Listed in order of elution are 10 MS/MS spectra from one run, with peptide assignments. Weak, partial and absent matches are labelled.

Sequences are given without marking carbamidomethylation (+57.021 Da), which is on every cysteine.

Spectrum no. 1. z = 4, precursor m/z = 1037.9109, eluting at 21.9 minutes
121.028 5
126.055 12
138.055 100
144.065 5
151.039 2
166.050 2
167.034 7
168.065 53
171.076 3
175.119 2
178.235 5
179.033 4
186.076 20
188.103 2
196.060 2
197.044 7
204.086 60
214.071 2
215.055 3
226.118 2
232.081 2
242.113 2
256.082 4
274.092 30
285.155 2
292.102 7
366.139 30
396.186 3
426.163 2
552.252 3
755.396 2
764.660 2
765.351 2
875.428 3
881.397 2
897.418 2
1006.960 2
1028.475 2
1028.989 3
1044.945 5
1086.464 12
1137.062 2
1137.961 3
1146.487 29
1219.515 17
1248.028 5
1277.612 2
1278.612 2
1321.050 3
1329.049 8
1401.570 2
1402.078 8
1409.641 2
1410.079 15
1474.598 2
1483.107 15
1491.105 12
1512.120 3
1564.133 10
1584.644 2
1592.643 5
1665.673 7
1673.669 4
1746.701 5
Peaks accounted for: nothing assigned
ID: unassigned
Observed mass: 4147.614 Da

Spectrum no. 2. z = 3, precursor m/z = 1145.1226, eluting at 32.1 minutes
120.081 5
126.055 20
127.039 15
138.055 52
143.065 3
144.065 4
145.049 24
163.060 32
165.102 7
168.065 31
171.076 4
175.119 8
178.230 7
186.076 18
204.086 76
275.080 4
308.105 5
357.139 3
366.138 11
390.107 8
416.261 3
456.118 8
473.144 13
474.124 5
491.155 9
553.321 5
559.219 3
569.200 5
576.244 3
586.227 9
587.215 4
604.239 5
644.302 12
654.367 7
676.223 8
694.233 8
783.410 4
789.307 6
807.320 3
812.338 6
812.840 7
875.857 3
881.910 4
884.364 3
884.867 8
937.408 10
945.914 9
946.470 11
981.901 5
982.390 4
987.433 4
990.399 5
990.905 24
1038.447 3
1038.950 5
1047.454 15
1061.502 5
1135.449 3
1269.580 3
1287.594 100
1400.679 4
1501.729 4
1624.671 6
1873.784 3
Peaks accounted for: 138.055 (HexNAc fragment oxonium) | 144.065 (HexNAc fragment oxonium) | 168.065 (HexNAc-2H2O oxonium) | 175.119 (y1+) | 186.076 (HexNAc-H2O oxonium) | 204.086 (HexNAc oxonium) | 275.080 (b2+) | 366.138 (HexHexNAc oxonium) | 390.107 (b3+) | 416.261 (y3+) | 473.144 (b4-H2O+) | 474.124 (b4-NH3+) | 491.155 (b4+) | 553.321 (y4+) | 576.244 (a5+) | 586.227 (b5-H2O+) | 587.215 (b5-NH3+) | 604.239 (b5+) | 644.302 (y10++) | 654.367 (y5+) | 783.410 (y6+) | 945.914 (Y0++) | 946.470 (y7+) | 1047.454 (Y1++) | 1061.502 (y8+) | 1269.580 (y10-H2O+) | 1287.594 (y10+) | 1400.679 (y11+) | 1501.729 (y12+)
ID: CN[Glycan:HexNAc2Hex7]DTIPEDYETHQLR isolated at M+2 [0.90]
Bonds covered: 11 of 14
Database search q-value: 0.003
Observed mass: 3432.346 Da (M+2 peak)

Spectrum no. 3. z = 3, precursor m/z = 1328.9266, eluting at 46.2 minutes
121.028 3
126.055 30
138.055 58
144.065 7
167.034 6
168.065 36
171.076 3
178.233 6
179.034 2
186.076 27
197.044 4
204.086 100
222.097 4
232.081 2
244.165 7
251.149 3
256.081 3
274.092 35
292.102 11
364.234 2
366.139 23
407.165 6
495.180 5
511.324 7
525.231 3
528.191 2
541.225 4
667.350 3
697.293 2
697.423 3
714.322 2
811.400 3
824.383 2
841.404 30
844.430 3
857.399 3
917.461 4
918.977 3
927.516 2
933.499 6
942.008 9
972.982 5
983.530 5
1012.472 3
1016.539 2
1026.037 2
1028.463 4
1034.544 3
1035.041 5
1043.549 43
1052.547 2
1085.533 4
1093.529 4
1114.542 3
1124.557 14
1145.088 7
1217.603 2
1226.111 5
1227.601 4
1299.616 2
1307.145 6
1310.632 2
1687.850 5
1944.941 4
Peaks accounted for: 138.055 (HexNAc fragment oxonium) | 144.065 (HexNAc fragment oxonium) | 168.065 (HexNAc-2H2O oxonium) | 186.076 (HexNAc-H2O oxonium) | 204.086 (HexNAc oxonium) | 244.165 (y2+) | 251.149 (b2+) | 274.092 (NeuAc-H2O oxonium) | 292.102 (NeuAc oxonium) | 364.234 (b3+) | 366.139 (HexHexNAc oxonium) | 511.324 (y5+) | 528.191 (Hex2HexNAc oxonium) | 697.423 (y7+) | 927.516 (y9+) | 942.008 (Y0++) | 1043.549 (Y1++) | 1145.088 (Y2++) | 1226.111 (Y3++) | 1307.145 (Y4++)
ID: LHINHNN[Glycan:HexNAc5Hex4Fuc1NeuAc1]LTESVGPLPK isolated at M+1 [0.90]
Bonds covered: 6 of 16
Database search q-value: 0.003
Observed mass: 3983.758 Da (M+1 peak)

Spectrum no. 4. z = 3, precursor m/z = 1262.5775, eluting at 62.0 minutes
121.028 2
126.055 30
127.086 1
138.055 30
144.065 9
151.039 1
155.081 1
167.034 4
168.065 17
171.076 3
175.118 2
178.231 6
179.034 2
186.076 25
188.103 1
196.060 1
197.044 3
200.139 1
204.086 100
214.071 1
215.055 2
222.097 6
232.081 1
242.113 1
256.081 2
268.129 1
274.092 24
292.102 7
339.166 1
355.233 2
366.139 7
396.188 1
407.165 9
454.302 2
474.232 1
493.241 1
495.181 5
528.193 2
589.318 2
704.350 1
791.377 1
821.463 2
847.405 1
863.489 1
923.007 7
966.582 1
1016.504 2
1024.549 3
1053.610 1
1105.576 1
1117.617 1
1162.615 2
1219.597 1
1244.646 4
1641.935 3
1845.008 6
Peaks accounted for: 138.055 (HexNAc fragment oxonium) | 144.065 (HexNAc fragment oxonium) | 168.065 (HexNAc-2H2O oxonium) | 186.076 (HexNAc-H2O oxonium) | 204.086 (HexNAc oxonium) | 355.233 (b3+) | 366.139 (HexHexNAc oxonium) | 454.302 (b4+) | 528.193 (Hex2HexNAc oxonium) | 821.463 (Y0++) | 923.007 (Y1++) | 966.582 (b8+) | 1024.549 (Y2++) | 1053.610 (b9+) | 1105.576 (Y3++) | 1641.935 (Y0+) | 1845.008 (Y1+)
ID: LLQVVYLHSNNITK carrying about 2143 Da of N-glycan of unsettled composition, taking the precursor as the M+1 isotope peak [0.90]
Observed mass: 3784.711 Da

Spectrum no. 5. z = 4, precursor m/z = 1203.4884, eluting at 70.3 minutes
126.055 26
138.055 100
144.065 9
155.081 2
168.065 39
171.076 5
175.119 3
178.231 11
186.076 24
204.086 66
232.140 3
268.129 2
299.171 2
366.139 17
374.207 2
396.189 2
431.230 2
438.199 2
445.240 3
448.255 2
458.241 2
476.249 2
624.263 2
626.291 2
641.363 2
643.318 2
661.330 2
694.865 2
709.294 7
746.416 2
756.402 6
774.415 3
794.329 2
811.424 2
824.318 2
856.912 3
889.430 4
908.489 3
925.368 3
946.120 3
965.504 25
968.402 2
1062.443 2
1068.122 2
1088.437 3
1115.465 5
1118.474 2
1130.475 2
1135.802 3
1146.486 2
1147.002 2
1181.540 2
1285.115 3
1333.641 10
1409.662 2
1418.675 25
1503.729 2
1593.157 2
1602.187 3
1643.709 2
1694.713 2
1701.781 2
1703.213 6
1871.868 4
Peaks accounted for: 138.055 (HexNAc fragment oxonium) | 144.065 (HexNAc fragment oxonium) | 168.065 (HexNAc-2H2O oxonium) | 175.119 (y1+) | 186.076 (HexNAc-H2O oxonium) | 204.086 (HexNAc oxonium) | 232.140 (y2+) | 366.139 (HexHexNAc oxonium) | 709.294 (y6+) | 824.318 (y7+) | 925.368 (y8+) | 968.402 (b10+) | 1068.122 (Y0+++) | 1088.437 (y9+) | 1115.465 (b11+) | 1135.802 (Y1+++) | 1703.213 (Y1++)
ID: GGNSNGALCHFPFLYNNHNYTDCTSEGR plus an N-glycan near 1607 Da; its composition is open, taking the precursor as the M+2 isotope peak [0.90]
Observed mass: 4809.924 Da

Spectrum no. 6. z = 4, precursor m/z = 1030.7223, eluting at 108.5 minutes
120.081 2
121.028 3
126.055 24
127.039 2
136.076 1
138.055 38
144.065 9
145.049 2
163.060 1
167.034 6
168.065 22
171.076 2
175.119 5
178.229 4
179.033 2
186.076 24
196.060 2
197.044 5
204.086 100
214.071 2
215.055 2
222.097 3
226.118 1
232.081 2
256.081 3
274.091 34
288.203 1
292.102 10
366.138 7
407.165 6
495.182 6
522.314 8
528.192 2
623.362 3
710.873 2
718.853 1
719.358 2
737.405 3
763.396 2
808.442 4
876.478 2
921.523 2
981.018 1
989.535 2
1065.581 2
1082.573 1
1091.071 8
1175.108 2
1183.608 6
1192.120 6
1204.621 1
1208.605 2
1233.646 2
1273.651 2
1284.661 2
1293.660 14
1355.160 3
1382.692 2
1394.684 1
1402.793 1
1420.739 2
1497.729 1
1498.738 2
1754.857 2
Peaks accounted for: 120.081 (imm. F) | 138.055 (HexNAc fragment oxonium) | 144.065 (HexNAc fragment oxonium) | 168.065 (HexNAc-2H2O oxonium) | 175.119 (y1+) | 186.076 (HexNAc-H2O oxonium) | 204.086 (HexNAc oxonium) | 288.203 (y2+) | 366.138 (HexHexNAc oxonium) | 522.314 (y4+) | 528.192 (Hex2HexNAc oxonium) | 623.362 (y5+) | 737.405 (y6+) | 808.442 (y7+) | 921.523 (y8+) | 1065.581 (y10+) | 1192.120 (Y0++) | 1204.621 (b12+) | 1293.660 (Y1++)
ID: LGLSFNSISAVDNGSLANTPHLR, glycosylated (about 1737 Da of glycan, composition uncertain) [0.90]
Observed mass: 4118.860 Da

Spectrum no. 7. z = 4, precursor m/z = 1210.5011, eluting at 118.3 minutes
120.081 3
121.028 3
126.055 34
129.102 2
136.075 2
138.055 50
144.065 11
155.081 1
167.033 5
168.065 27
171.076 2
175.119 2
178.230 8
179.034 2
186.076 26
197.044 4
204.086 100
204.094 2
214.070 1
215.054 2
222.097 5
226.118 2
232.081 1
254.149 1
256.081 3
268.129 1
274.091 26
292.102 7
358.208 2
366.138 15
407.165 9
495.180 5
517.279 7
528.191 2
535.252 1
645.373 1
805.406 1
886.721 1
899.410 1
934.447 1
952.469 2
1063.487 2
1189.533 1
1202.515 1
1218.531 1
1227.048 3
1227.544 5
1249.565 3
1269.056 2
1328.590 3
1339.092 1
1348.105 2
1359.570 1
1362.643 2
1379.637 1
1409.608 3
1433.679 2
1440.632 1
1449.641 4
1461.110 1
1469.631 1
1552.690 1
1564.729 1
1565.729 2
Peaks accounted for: 129.102 (y1-H2O+) | 138.055 (HexNAc fragment oxonium) | 144.065 (HexNAc fragment oxonium) | 155.081 (PG internal) | 168.065 (HexNAc-2H2O oxonium) | 186.076 (HexNAc-H2O oxonium) | 204.086 (HexNAc oxonium) | 254.149 (PGV internal) | 366.138 (HexHexNAc oxonium) | 517.279 (y4+) | 528.191 (Hex2HexNAc oxonium) | 645.373 (y5+) | 805.406 (y6+) | 934.447 (y7+) | 1063.487 (y8+) | 1227.048 (y20++) | 1227.544 (y20++ 13C) | 1249.565 (y9+) | 1348.105 (Y0++) | 1362.643 (y10+) | 1433.679 (y11+) | 1449.641 (Y1++) | 1564.729 (y12+) | 1565.729 (y12+ 13C)
ID: ELPGVCNETMMALWEECKPCLK, glycosylated (about 2143 Da of glycan, composition uncertain), taking the precursor as the M+1 isotope peak [0.90]
Observed mass: 4837.975 Da

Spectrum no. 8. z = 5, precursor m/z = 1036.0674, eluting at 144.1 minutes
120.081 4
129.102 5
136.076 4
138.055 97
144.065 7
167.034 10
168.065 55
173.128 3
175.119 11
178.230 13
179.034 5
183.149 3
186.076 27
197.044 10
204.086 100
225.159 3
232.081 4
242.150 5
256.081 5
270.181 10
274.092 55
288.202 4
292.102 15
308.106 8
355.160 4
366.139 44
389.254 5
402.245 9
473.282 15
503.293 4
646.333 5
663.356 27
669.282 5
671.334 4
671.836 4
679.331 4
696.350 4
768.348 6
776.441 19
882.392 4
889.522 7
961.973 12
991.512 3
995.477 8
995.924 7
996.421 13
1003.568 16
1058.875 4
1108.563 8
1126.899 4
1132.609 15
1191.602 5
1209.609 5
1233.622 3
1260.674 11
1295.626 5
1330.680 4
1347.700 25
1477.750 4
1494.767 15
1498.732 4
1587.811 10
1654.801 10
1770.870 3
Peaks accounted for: nothing assigned
ID: no confident match
Observed mass: 5175.301 Da

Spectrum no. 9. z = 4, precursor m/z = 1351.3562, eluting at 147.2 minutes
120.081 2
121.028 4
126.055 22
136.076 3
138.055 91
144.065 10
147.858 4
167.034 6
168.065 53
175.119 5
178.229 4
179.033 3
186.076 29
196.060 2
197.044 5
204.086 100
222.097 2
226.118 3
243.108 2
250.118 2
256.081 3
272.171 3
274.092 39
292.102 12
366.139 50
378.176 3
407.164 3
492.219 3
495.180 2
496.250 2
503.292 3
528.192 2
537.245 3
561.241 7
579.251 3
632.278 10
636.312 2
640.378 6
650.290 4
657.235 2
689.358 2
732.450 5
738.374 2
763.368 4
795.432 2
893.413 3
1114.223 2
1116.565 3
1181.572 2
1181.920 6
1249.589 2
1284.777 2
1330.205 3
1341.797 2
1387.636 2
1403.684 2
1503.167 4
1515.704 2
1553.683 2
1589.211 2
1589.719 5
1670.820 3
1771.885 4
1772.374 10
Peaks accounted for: nothing assigned
ID: unknown
Observed mass: 5401.396 Da

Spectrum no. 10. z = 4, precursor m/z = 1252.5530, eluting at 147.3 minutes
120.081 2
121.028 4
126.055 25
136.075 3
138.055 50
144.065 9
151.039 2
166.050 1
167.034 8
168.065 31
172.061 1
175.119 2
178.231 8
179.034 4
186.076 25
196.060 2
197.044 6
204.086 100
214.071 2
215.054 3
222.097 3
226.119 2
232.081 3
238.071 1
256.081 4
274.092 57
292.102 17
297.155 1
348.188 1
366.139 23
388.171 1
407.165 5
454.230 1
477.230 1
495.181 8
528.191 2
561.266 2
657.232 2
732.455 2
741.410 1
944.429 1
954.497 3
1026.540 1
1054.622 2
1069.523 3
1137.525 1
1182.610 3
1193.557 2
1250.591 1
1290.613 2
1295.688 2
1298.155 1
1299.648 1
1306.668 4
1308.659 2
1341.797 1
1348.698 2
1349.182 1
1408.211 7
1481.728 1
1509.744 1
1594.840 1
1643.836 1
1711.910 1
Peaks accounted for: 120.081 (imm. F) | 138.055 (HexNAc fragment oxonium) | 144.065 (HexNAc fragment oxonium) | 168.065 (HexNAc-2H2O oxonium) | 186.076 (HexNAc-H2O oxonium) | 204.086 (HexNAc oxonium) | 348.188 (y3+) | 366.139 (HexHexNAc oxonium) | 477.230 (y4+) | 528.191 (Hex2HexNAc oxonium) | 561.266 (b5+) | 954.497 (y8+) | 1026.540 (y17++) | 1069.523 (y9+) | 1182.610 (y10+) | 1295.688 (y11+) | 1299.648 (b11-H2O+) | 1306.668 (Y0++) | 1408.211 (Y1++) | 1509.744 (Y2++) | 1594.840 (y13+)
ID: AFENVTDLQWLILDHNLLENSK with an N-glycan of about 2394 Da, composition not settled, taking the precursor as the M+1 isotope peak [0.90]
Observed mass: 5006.183 Da

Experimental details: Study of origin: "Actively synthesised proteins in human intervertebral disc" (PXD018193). The biological source of the sample is Homo sapiens. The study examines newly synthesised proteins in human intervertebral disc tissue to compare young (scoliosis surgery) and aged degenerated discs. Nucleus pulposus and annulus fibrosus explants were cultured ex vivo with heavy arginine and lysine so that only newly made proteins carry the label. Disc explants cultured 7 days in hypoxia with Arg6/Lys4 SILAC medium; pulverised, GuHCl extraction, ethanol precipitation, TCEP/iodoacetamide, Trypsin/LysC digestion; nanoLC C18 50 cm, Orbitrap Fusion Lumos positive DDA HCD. Sample details: material: annulus fibrosus; treatment: ex vivo explant culture with heavy arginine and lysine in hypoxia (1% oxygen); time: 7 days; medium: arginine- and lysine-free alpha-MEM with 10% dialysed FBS, Arg6 and Lys4. Digest: trypsin. For these measurements the instrument was Orbitrap Fusion Lumos and fragmentation was done by HCD.